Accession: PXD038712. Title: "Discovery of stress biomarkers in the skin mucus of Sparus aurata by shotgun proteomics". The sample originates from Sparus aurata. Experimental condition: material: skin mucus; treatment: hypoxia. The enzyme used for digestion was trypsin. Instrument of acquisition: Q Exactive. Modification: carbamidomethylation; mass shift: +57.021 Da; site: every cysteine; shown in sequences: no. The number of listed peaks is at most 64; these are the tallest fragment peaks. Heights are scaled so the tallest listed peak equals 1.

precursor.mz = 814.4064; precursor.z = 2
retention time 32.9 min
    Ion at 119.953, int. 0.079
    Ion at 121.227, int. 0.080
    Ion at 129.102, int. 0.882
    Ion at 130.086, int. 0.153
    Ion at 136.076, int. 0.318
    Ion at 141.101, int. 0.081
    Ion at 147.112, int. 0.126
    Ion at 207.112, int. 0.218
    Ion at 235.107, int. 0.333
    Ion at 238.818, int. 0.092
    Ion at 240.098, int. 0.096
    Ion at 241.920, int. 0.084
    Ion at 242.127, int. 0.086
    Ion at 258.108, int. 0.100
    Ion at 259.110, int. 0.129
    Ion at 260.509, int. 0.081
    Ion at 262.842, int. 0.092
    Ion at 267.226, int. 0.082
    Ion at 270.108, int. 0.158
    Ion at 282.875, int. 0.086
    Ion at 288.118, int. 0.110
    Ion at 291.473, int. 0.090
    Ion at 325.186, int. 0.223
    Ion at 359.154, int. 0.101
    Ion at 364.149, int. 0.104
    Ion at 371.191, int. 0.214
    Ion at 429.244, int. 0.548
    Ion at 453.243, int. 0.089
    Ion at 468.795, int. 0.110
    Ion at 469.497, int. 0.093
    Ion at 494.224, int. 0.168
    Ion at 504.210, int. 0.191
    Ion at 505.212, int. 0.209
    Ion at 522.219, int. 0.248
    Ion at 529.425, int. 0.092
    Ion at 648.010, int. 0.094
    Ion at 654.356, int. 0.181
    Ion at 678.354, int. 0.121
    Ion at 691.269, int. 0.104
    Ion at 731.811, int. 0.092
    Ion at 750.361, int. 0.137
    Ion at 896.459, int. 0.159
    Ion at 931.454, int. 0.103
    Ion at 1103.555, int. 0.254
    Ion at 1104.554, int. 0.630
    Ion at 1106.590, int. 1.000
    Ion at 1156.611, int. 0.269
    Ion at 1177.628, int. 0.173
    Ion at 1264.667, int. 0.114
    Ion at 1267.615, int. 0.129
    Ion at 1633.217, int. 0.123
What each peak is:
* 147.11 = y_1
* 429.24 = y_4
* 654.36 = y_7
* 896.46 = y_9
* 1106.59 = y_11
* 1177.63 = y_12
* 1264.67 = y_13
* 235.11 = b_2
* 364.15 = b_3
* 522.22 = b_5
* 129.10 = y_1-18
* 130.09 = y_1-17
* 504.21 = b_5-18
* 207.11 = a_2
* 494.22 = a_5
* 270.11 = internal AES-18
* 288.12 = internal AES
* 325.19 = internal PLN
* 359.15 = internal AESA
* 453.24 = internal PLNQ
* 136.08 = immonium Y
ID: YAESAPLNQGPAPANK [confident]
PTMs: none
Formula: C71H110N20O24
Error: -1.2 ppm
Share of listed intensity explained: 58%
From protein: Catenin delta 1 (CTNND1, A0A671UYA2)
Residues: 581-596